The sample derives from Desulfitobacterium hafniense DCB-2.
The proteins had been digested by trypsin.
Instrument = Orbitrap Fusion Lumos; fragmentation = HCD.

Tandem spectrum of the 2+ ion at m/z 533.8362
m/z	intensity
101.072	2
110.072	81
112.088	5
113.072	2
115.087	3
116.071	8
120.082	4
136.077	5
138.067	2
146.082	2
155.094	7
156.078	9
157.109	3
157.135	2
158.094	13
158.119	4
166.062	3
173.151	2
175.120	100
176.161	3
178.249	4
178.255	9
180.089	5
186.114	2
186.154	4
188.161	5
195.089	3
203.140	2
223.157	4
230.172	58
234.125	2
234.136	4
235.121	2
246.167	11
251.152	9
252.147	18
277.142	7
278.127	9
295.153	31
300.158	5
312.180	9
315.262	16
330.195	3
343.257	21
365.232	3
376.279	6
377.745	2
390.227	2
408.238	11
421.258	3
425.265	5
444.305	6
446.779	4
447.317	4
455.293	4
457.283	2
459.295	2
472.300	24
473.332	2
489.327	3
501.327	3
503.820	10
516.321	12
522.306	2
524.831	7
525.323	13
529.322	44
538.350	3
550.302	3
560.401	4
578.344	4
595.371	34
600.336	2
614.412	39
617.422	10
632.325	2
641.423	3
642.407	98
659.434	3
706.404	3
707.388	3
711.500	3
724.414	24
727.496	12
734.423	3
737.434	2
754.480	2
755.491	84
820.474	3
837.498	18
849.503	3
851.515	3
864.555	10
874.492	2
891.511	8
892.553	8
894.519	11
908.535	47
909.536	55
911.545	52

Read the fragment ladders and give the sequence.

Precursor: m/z 533.8362; charge: 2+; neutral mass: 1065.658 Da.

Here is the y series, read from the C-terminus and starting from water plus a proton (19.018):
y1 175.120: +156.102 = R
y2 312.180: +137.060 = H
y3 425.265: +113.085 = L/I
y4 538.350: +113.085 = L/I
y5 595.371: +57.021 = G
y6 724.414: +129.043 = tentatively E
MH+ - last y ion: 342.25 = L/I with the terminal +229.16

b ions: N-terminus first, starting mass one proton (1.007):
b1 343.257: +342.250 = L/I with the terminal +229.16
b2 472.300: +129.043 = tentatively E
b3 529.322: +57.022 = G
b4 642.407: +113.085 = L/I
b5 755.491: +113.084 = L/I
b6 892.553: +137.062 = H
Gap between the last b ion and the whole peptide (MH+, less water): 156.10 = R

What the steps support is [+229.1629]-L<gap 129.043>GLLHR; they leave the rest open. L is written for L/I.

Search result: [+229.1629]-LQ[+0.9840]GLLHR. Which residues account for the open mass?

Q[+0.9840] weighs 129.043, for the gap of 129.043.
The peptide's calculated mass is 1065.650 Da.

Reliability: 99%
Fragment ions: {"y1": 175.120, "b4": 642.407, "b5": 755.491, "imm H": 110.072, "cleaved tag": 230.172, "b3": 529.322, "a4": 614.412, "y5": 595.371, "y2-NH3": 295.153, "y6": 724.414, "b2": 472.300, "b1": 343.257, "a1": 315.262, "y1-NH3": 158.094, "precursor-NH3++": 525.323, "a5": 727.496, "y3-NH3": 408.238, "a6": 864.555, "y2": 312.180, "int. LH": 251.152, "b6": 892.553, "precursor-H2O++": 524.831, "a2": 444.305, "y3": 425.265, "imm R-NH3": 112.088, "int. Q[+0.9840]GL": 300.158, "y5-NH3": 578.344, "b6++": 446.779, "int. LH-CO": 223.157, "y1-H2O": 157.109, "y6-NH3": 707.388, "int. GLLH": 421.258, "a3": 501.327, "y4": 538.350}